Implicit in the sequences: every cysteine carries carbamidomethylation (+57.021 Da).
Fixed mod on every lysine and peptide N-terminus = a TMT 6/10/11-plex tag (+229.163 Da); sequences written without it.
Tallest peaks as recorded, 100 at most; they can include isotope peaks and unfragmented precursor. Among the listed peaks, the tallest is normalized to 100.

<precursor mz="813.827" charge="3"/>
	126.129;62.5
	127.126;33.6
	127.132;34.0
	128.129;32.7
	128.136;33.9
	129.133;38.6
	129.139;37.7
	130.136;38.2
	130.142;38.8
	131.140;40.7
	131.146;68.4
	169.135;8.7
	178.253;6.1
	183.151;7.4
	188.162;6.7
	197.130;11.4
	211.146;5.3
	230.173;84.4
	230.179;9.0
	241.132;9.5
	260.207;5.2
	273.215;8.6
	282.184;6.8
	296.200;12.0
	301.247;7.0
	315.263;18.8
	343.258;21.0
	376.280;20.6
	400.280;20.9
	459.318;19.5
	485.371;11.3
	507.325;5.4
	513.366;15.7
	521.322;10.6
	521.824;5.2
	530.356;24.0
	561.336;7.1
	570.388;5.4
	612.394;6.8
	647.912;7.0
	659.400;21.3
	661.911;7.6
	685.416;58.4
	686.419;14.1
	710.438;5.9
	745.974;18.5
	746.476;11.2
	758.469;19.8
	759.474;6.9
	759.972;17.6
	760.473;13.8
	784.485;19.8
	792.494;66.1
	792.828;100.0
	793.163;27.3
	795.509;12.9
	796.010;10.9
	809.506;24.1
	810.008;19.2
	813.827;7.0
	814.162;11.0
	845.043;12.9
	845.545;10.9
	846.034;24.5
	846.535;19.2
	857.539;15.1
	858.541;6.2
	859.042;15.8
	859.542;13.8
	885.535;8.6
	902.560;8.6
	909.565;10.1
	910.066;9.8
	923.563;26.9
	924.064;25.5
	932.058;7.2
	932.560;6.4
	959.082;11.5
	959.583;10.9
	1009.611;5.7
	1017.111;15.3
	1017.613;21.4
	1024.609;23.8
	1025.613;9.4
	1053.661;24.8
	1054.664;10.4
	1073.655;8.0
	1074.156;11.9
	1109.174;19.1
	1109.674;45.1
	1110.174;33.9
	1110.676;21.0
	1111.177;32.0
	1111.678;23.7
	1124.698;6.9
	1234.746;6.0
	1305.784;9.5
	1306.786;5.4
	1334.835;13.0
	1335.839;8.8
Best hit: LGIGDVTRPLAPVVVEAM(ox)K - 0.99
Modified residues: oxidation on M18
Molecular formula: C104[13C]8H193N25[15N]2O30S
Explained intensity: 74%
Species: Desulfitobacterium hafniense
Precursor neutral mass: 2438.459 Da
Residues whose order the peaks leave open: P9-A11
Identified fragments: reporter ion (126.129), reporter ion (127.126), reporter ion (127.132), reporter ion (128.129), reporter ion (128.136), reporter ion (129.133), reporter ion (129.139), reporter ion (130.136), reporter ion (130.142), reporter ion (131.140), reporter ion (131.146), cleaved tag (230.173), internal PLA (282.184), internal PVV (296.200), a1 (315.263), b1 (343.258), y1 (376.280), b2 (400.280), y2-64 (459.318), a3 (485.371), b3 (513.366), b8^2+ (521.322), b8^2+ isotope (521.824), y3-64 (530.356), b9-17^2+ (561.336), b4 (570.388), y4-64 (659.400), b11^2+ (661.911), b5 (685.416), b5 isotope (686.419), b12^2+ (710.438), y5-64 (758.469), y5-64 isotope (759.474), b13^2+ (759.972), b13^2+ isotope (760.473), b6 (784.485), precursor-64^3+ (792.494), precursor-64^3+ isotope (792.828), precursor-64^3+ 2nd isotope (793.163), b14^2+ (809.506), b14^2+ isotope (810.008), precursor^3+ (813.827), precursor^3+ isotope (814.162), a7 (857.539), a7 isotope (858.541), b15^2+ (859.042), b15^2+ isotope (859.542), b7 (885.535), b16^2+ (923.563), b16^2+ isotope (924.064), b17^2+ (959.082), b17^2+ isotope (959.583), b8-17 (1024.609), b8-17 isotope (1025.613), y8-64 (1053.661), y8-64 isotope (1054.664), y9-64 (1124.698), b10-17 (1234.746), b11-17 (1305.784), b11-17 isotope (1306.786), y11-64 (1334.835), y11-64 isotope (1335.839)

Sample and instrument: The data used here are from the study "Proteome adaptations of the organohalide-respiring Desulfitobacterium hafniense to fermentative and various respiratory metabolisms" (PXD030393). The sample is from Desulfitobacterium hafniense DCB-2. Experimental condition: strain: DCB-2; material: cells; extract: OFF-Gel peptide fraction; fraction: 07. Peptides were generated by digestion with trypsin. MS instrument: Orbitrap Fusion Lumos | fragmentation: HCD.